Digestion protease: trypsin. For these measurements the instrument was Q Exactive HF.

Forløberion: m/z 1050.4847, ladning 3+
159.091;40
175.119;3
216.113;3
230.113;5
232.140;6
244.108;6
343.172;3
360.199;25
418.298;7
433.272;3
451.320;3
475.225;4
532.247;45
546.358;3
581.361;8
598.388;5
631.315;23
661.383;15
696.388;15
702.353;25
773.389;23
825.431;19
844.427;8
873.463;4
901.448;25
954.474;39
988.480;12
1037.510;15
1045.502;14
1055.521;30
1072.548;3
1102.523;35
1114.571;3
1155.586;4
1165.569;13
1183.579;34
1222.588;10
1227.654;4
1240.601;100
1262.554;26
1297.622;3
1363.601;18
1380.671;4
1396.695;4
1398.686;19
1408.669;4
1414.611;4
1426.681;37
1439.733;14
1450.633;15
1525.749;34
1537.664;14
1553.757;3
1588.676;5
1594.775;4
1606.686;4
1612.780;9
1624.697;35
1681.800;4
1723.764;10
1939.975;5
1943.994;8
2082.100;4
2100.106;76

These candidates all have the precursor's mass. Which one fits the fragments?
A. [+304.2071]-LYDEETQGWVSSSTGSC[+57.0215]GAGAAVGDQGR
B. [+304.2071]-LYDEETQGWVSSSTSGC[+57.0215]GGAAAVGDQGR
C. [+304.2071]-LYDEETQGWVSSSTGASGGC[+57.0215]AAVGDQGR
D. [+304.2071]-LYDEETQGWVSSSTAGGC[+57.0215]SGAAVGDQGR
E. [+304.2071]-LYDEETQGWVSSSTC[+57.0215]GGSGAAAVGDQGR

E
Matched b and y fragment ions: 26 for A, 27 for B, 25 for C, 25 for D and 30 for E.

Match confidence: confident
Fragment annotation: W immonium = 159.091 | y1 = 175.119 | internal GW-CO = 216.113 | internal TQ = 230.113 | y2 = 232.140 | internal GW = 244.108 | y3-NH3 = 343.172 | y3 = 360.199 | b1 = 418.298 | y4 = 475.225 | y5 = 532.247 | b2 = 581.361 | y6 = 631.315 | b3 = 696.388 | y7 = 702.353 | y8 = 773.389 | b4 = 825.431 | y9 = 844.427 | y10 = 901.448 | b5 = 954.474 | y11 = 988.480 | b6-H2O = 1037.510 | y12 = 1045.502 | b6 = 1055.521 | y13 = 1102.523 | a7 = 1155.586 | b7-H2O = 1165.569 | b7 = 1183.579 | b8-H2O = 1222.588 | b8 = 1240.601 | y14 = 1262.554 | y15 = 1363.601 | a9 = 1398.686 | b9-H2O = 1408.669 | b9 = 1426.681 | y16 = 1450.633 | b10 = 1525.749 | y17 = 1537.664 | b11-H2O = 1594.775 | y18-H2O = 1606.686 | b11 = 1612.780 | y18 = 1624.697 | b12-H2O = 1681.800 | y19 = 1723.764